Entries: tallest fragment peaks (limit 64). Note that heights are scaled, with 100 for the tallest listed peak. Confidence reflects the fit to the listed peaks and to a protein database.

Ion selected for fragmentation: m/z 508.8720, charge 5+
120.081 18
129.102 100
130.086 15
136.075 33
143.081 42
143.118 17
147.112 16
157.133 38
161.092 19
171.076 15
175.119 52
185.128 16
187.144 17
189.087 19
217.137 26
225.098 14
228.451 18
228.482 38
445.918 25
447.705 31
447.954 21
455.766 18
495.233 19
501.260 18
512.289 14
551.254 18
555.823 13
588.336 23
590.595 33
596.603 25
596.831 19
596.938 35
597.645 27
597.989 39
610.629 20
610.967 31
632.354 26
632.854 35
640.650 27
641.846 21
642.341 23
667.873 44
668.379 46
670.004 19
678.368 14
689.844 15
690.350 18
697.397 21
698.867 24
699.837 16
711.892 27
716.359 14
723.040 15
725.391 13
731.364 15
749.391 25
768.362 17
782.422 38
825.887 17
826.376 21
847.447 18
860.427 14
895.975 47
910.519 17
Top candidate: AALTQQHPPVTNGDTVKGHGSGLVR (0.99)
PTMs: none | Chemical formula: C108H178N36O35 | Calculated mass: 2539.3255 Da | Backbone bonds with an ion: 11 of 24 | Protein's organism: Homo sapiens | Stretches of unproven order: L3-H7, P9-V10, G13-D14, T15-V16, G18-H19, G20-V24
Assigned peaks: 143.081 -> b2; 175.119 -> y1; 455.766 -> y9 2+; 495.233 -> int. TQQH; 555.823 -> y11 2+; 588.336 -> y6; 597.645 -> y18 3+; 641.846 -> y13 2+; 642.341 -> y13 2+ isotope; 690.350 -> y14-NH3 2+; 698.867 -> y14 2+; 749.391 -> y15 2+; 782.422 -> y8; 847.447 -> b8; 895.975 -> y18 2+; 910.519 -> y9

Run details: Origin (species): Homo sapiens. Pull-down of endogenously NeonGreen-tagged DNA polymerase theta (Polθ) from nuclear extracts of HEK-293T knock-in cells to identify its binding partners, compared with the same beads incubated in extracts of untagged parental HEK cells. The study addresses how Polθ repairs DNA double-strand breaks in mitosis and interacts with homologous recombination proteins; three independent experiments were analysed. Protease: trypsin. Fragmentation: HCD; instrument: Orbitrap Exploris 480.